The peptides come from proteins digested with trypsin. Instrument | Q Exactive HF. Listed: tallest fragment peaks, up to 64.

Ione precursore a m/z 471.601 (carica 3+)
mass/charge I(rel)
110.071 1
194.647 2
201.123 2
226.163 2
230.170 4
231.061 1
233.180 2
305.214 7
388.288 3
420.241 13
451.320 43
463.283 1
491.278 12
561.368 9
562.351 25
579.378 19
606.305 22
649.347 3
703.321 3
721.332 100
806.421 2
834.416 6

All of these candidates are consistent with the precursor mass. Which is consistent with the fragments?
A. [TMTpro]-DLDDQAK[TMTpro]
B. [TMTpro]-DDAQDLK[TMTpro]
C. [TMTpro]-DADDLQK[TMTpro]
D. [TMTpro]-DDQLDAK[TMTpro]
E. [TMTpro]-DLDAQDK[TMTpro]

The answer is C, [TMTpro]-DADDLQK[TMTpro].

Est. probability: 0.99
Explained peaks: {"b4": 721.33, "y1": 451.32, "y2-NH3": 562.35, "b3": 606.31, "y2": 579.38, "b1": 420.24, "b2": 491.28, "y2-H2O": 561.37, "whole tag": 305.21, "b5": 834.42, "b4-H2O": 703.32, "y1++": 226.16, "a5": 806.42, "a2": 463.28, "int(DD)": 231.06}